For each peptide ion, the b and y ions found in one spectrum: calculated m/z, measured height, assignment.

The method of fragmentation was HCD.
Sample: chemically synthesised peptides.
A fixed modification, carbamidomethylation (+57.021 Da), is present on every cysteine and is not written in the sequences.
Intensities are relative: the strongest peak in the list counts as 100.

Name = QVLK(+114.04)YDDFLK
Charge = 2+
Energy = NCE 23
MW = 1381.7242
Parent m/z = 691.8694
m/z (Th), RA, Annotation
147.113, 22, y1
228.134, 34, b2
260.197, 10, y2
341.218, 13, b3
407.265, 15, y3
521.764, 28, y7++
522.292, 21, y4
578.306, 66, y8++
583.356, 12, b4
618.817, 2, b9++
627.840, 8, y9++
637.319, 27, y5
746.420, 3, b5
800.383, 100, y6
861.446, 3, b6
976.473, 3, b7
1042.520, 33, y7
1123.542, 3, b8
1155.604, 53, y8
1236.626, 6, b9
1254.673, 2, y9

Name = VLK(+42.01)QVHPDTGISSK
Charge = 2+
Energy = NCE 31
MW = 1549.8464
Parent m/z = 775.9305
m/z (Th), RA, Annotation
147.113, 12, y1
213.160, 8, b2
234.145, 17, y2
321.177, 28, y3
383.265, 33, b3
471.238, 3, y9++
491.282, 4, y5
511.324, 23, b4
559.304, 3, b10++
592.330, 23, y6
610.392, 15, b5
669.854, 49, y12++
707.357, 10, y7
726.396, 22, y13++
747.451, 33, b6
804.410, 100, y8
941.469, 52, y9
959.531, 11, b8
1040.537, 23, y10
1117.600, 8, b10
1168.596, 20, y11
1230.684, 14, b11
1317.716, 4, b12
1338.701, 13, y12

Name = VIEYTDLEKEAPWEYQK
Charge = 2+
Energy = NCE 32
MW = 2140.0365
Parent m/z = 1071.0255
m/z (Th), RA, Annotation
147.113, 6, y1
213.160, 69, b2
275.171, 30, y2
342.202, 61, b3
438.235, 52, y3
505.266, 8, b4
567.277, 21, y4
721.340, 21, b6
753.357, 7, y5
818.896, 8, y13++
850.409, 100, y6
900.428, 9, y14++
921.446, 42, y7
963.467, 6, b8
964.949, 17, y15++
1050.489, 21, y8
1178.584, 38, y9
1291.642, 26, b11
1307.627, 19, y10
1420.711, 18, y11
1535.738, 7, y12
1636.785, 8, y13

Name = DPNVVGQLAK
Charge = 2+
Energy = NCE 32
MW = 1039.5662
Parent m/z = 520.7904
m/z (Th), RA, Annotation
147.113, 13, y1
213.087, 18, b2
218.150, 14, y2
327.130, 36, b3
331.234, 10, y3
426.198, 25, b4
459.293, 3, y4
463.277, 19, y9++
516.314, 63, y5
525.267, 5, b5
582.288, 1, b6
615.382, 100, y6
710.347, 2, b7
714.451, 27, y7
823.431, 2, b8
828.494, 26, y8

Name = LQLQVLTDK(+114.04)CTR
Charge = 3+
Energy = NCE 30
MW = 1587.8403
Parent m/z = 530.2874
m/z (Th), RA, Annotation
175.119, 17, y1
242.150, 100, b2
276.167, 10, y2
339.671, 7, y4++
355.234, 6, b3
397.185, 5, y5++
436.197, 20, y3
447.709, 17, y6++
483.293, 6, b4
504.251, 10, y7++
553.785, 10, y8++
582.361, 7, b5
617.814, 9, y9++
657.348, 6, b10++
674.356, 11, y10++
678.335, 22, y4
738.385, 4, y11++
793.362, 30, y5
894.410, 65, y6
1007.494, 45, y7

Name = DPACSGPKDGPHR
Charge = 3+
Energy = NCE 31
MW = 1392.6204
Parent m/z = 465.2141
m/z (Th), RA, Annotation
175.119, 16, y1
205.119, 2, y3++
213.087, 12, b2
233.630, 9, y4++
284.124, 8, b3
291.143, 2, y5++
312.178, 2, y2
403.717, 5, y7++
407.182, 2, b8++
409.231, 4, y3
432.228, 16, y8++
466.252, 27, y4
475.744, 28, y9++
555.759, 48, y10++
581.279, 13, y5
591.278, 100, y11++
639.804, 13, y12++
709.374, 2, y6
806.427, 5, y7
813.356, 2, b8
863.448, 4, y8
950.480, 6, y9

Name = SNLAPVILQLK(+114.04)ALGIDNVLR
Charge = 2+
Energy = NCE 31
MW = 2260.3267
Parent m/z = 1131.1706
m/z (Th), RA, Annotation
175.119, 9, y1
202.082, 65, b2
315.166, 100, b3
386.203, 35, b4
501.314, 29, y4
582.325, 16, b6
616.341, 21, y5
695.409, 10, b7
786.447, 78, y7
899.531, 43, y8
938.573, 62, y16++
970.568, 91, y9
974.091, 16, y17++
1212.706, 87, y10
1325.790, 50, y11
1453.849, 70, y12
1566.933, 70, y13
1680.017, 29, y14
1876.138, 71, y16

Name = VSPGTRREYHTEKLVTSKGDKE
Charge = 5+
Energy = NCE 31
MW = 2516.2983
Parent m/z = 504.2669
m/z (Th), RA, Annotation
148.060, 100, y1
187.108, 89, b2
276.155, 44, y2
288.653, 15, y5++
332.169, 13, y6++
368.880, 5, y10+++
382.693, 32, y7++
391.182, 6, y3
395.204, 6, b10+++
432.227, 26, y8++
442.230, 6, b5
445.577, 32, y12+++
448.204, 98, y4
471.901, 10, b12+++
488.769, 26, y9++
491.263, 6, y13+++
514.599, 27, b13+++
545.618, 8, y14+++
552.294, 63, b14+++
552.817, 34, y10++
576.299, 45, y5
585.316, 21, b15+++
592.302, 84, b10++
598.331, 52, b6
617.338, 42, y11++
663.331, 52, y6
667.862, 10, y12++
707.347, 29, b12++
764.378, 95, y7
771.395, 32, b13++
827.937, 21, b14++
863.447, 31, y8

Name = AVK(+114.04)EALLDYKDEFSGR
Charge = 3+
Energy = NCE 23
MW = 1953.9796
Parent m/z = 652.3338
m/z (Th), RA, Annotation
171.113, 18, b2
319.172, 2, y3
413.251, 29, b3
419.706, 8, y7++
466.241, 5, y4
501.238, 52, y8++
542.293, 6, b4
558.751, 14, y9++
595.283, 5, y5
613.330, 4, b5
615.293, 12, y10++
623.346, 1, b10++
671.836, 14, y11++
680.859, 4, b11++
707.354, 31, y12++
710.310, 19, y6
726.414, 6, b6
745.380, 3, b12++
771.875, 82, y13++
838.405, 4, y7
839.499, 4, b7
892.944, 100, y14++
942.479, 2, y15++
954.525, 12, b8
1001.469, 2, y8
1116.496, 3, y9
1117.589, 4, b9

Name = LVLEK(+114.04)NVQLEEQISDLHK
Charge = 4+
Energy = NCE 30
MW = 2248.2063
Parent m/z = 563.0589
m/z (Th), RA, Annotation
147.113, 26, y1
213.160, 61, b2
284.172, 21, y2
300.161, 8, y5++
356.703, 10, y6++
397.256, 14, y3
512.283, 13, y4
518.270, 7, y13+++
549.775, 10, y9++
599.315, 100, y5
606.317, 19, y10++
670.346, 13, y11++
679.692, 17, y16+++
712.399, 48, y6
811.467, 7, b6
840.457, 21, y7
897.971, 12, y14++
962.492, 10, y15++
969.500, 36, y8
1098.543, 32, y9
1211.627, 13, y10

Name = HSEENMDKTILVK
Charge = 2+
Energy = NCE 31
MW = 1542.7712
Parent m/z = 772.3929
m/z (Th), RA, Annotation
147.113, 54, y1
225.098, 100, b2
246.181, 51, y2
354.141, 15, b3
359.265, 53, y3
483.183, 33, b4
536.722, 34, b9++
593.264, 36, b10++
597.226, 20, b5
649.806, 35, b11++
699.340, 51, b12++
701.492, 35, y6
703.863, 70, y12++
728.267, 17, b6
843.294, 67, b7
971.389, 21, b8
1061.602, 22, y9
1185.521, 49, b10
1190.645, 29, y10
1298.604, 31, b11
1319.688, 65, y11
1406.720, 53, y12

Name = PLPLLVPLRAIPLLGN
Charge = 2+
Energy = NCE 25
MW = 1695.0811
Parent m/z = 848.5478
m/z (Th), RA, Annotation
133.061, 5, y1
190.082, 5, y2
211.144, 47, b2
303.166, 12, y3
308.197, 8, b3
416.250, 1, y4
421.281, 17, b4
513.303, 67, y5
534.365, 32, b5
535.858, 7, b10++
592.400, 24, b11++
626.387, 2, y6
633.433, 36, b6
640.926, 4, b12++
697.468, 14, b13++
743.479, 48, y14++
754.010, 13, b14++
782.521, 6, b15++
800.021, 3, y15++
853.525, 2, y8
966.609, 2, y9
1063.662, 100, y10
1070.708, 3, b10
1162.731, 31, y11
1183.792, 61, b11
1275.815, 15, y12
1388.899, 5, y13
1393.929, 6, b13
1485.952, 18, y14
1507.013, 2, b14

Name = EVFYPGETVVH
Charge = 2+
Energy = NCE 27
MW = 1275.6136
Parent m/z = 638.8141
m/z (Th), RA, Annotation
156.077, 4, y1
229.118, 22, b2
255.145, 4, y2
369.693, 22, y7++
376.187, 24, b3
451.224, 6, y8++
455.261, 2, y4
539.250, 3, b4
584.304, 2, y5
641.325, 5, y6
738.378, 100, y7
901.441, 17, y8
1048.510, 19, y9